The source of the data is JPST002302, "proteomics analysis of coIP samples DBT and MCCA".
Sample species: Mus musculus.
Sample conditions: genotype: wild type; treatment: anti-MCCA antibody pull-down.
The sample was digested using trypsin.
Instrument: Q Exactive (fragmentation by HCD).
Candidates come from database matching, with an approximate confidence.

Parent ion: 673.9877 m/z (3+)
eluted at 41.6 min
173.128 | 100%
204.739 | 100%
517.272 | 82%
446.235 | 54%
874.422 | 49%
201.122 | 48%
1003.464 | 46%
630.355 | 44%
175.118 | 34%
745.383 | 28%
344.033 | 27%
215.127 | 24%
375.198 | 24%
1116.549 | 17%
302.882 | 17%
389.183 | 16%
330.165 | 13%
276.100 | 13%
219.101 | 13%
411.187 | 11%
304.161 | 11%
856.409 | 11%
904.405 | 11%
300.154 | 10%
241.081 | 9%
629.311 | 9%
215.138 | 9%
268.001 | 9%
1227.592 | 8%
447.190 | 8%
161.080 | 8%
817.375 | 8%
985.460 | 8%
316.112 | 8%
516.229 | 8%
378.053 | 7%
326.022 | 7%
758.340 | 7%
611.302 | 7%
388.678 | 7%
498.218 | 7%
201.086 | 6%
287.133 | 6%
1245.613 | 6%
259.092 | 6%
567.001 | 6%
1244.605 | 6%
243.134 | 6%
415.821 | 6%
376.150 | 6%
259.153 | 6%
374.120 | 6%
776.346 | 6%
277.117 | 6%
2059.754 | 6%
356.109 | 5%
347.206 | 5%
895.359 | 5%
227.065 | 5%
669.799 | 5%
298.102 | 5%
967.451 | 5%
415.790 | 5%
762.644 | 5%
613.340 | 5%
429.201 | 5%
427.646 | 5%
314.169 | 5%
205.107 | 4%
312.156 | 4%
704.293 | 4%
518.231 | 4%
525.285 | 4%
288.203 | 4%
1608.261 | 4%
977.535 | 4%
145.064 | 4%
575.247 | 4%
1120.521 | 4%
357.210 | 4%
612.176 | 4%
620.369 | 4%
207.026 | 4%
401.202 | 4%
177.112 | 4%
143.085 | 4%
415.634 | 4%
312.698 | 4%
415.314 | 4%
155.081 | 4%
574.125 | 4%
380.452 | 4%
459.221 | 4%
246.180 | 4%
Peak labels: 173.128 is a2, 517.272 is y5, 446.235 is y4, 874.422 is y8, 201.122 is b2, 1003.464 is y9, 630.355 is y6, 175.118 is y1, 745.383 is y7, 375.198 is y3, 1116.549 is y10, 389.183 is int(LM[Oxidation]Q), 330.165 is b3, 276.100 is int(M[Oxidation]Q), 304.161 is y2, 856.409 is y8-H2O, 904.405 is b8, 300.154 is int(ADL), 241.081 is int(Q[Deamidated]E-H2O), 629.311 is b6, 215.138 is int(LE-CO), 1227.592 is y11-NH3, 447.190 is int(ADLM[Oxidation]), 985.460 is y9-H2O, 316.112 is int(EAD), 516.229 is b5, 758.340 is b7-H2O, 611.302 is b6-H2O, 498.218 is b5-H2O, 201.086 is int(EA), 287.133 is y2-NH3, 1245.613 is y11 iso1, 259.092 is int(Q[Deamidated]E), 1244.605 is y11, 243.134 is int(LE), 376.150 is int(DLM[Oxidation]), 374.120 is int(Q[Deamidated]ED), 776.346 is b7, 356.109 is int(Q[Deamidated]ED-H2O), 298.102 is int(EAD-H2O), 429.201 is y8-NH3++, 314.169 is int(LEA), 312.156 is b3-H2O, 401.202 is b4
Sequence: SLEADLM[Oxidation]QLQ[Deamidated]EDLAAAER, probability 99%
Modified residues: oxidation on M7 and deamidation on Q10; Formula: C83H138N22O34S; Calculated monoisotopic mass: 2018.9467 Da; Share of listed intensity explained: 66%; Bonds covered: 16 of 17; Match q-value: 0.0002; Taxon: Mus musculus; Precursor neutral mass: 2018.941 Da